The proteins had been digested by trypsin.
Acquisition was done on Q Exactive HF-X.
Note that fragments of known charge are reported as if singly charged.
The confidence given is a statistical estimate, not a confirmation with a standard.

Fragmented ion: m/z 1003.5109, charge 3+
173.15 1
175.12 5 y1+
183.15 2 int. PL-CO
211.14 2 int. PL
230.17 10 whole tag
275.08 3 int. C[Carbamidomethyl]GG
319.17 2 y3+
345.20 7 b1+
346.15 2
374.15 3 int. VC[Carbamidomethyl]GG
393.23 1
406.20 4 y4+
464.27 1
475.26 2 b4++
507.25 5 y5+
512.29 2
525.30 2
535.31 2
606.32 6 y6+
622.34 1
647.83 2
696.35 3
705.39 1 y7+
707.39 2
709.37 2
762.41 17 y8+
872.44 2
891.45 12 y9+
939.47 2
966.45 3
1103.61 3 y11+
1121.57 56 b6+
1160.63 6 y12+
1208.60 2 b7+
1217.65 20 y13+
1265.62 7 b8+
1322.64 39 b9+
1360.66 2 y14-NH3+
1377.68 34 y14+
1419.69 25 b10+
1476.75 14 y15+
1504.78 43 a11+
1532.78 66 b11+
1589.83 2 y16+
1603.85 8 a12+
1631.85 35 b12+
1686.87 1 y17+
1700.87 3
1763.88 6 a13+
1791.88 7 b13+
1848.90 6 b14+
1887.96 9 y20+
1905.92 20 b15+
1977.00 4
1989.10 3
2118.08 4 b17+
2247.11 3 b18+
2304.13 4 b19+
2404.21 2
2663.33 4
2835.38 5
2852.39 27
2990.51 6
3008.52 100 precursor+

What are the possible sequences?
{"[TMT6plex]-DSC[Carbamidomethyl]K[TMT6plex]GDSGGPLVC[Carbamidomethyl]GGVLEGVVTSGSR": "99%"}

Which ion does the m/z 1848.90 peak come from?
Peak m/z 1848.90 -> b14+: the first 14 residues (DSCKGDSGGPLVCG), charge 1+.

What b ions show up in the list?
b1, b4, b6, b7, b8, b9, b10, b11, b12, b13, b14, b15, b17, b18 and b19.

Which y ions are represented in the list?
y1, y3, y4, y5, y6, y7, y8, y9, y11, y12, y13, y14, y15, y16, y17 and y20.

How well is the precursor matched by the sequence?
Computed m/z 1003.5109, giving 0.0 ppm error.